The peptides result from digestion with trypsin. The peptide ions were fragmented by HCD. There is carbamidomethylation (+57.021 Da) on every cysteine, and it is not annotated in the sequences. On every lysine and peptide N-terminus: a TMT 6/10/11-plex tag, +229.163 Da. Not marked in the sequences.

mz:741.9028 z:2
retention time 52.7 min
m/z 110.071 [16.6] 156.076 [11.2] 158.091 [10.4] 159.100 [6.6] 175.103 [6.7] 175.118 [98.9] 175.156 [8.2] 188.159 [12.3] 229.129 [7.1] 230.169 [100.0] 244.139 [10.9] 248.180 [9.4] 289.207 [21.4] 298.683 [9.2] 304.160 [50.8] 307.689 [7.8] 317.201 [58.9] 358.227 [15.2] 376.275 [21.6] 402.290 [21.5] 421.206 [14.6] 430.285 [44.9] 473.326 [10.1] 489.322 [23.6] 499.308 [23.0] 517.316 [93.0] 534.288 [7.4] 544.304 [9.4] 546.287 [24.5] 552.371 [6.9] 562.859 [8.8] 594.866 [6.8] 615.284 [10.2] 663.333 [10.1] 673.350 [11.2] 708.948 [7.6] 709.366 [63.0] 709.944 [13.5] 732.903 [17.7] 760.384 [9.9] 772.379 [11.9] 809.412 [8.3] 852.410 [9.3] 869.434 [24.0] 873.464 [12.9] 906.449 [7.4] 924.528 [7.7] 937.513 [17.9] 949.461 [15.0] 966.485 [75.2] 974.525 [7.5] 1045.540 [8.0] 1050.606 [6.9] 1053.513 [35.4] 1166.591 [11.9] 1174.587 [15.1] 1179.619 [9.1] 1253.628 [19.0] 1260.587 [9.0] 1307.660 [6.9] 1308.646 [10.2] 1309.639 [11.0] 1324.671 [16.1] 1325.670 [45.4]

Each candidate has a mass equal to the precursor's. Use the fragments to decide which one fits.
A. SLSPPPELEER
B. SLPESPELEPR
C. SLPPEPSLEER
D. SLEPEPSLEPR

Answer: A
Series b and y, matched ions: 13 for A, 5 for B, 9 for C and 5 for D.

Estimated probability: 99%
Marked peaks:
mz,ion
158.091,y1-NH3
175.118,y1
230.169,tag ion
289.207,a1
304.160,y2
317.201,b1
402.290,a2
421.206,int PPPE
430.285,b2
489.322,a3
499.308,b3-H2O
517.316,b3
534.288,int PPPEL
546.287,y4
663.333,int PPPELE
732.903,parent-H2O++
772.379,y6
852.410,y7-NH3
869.434,y7
937.513,b7
949.461,y8-NH3
966.485,y8
1050.606,b8
1053.513,y9
1166.591,y10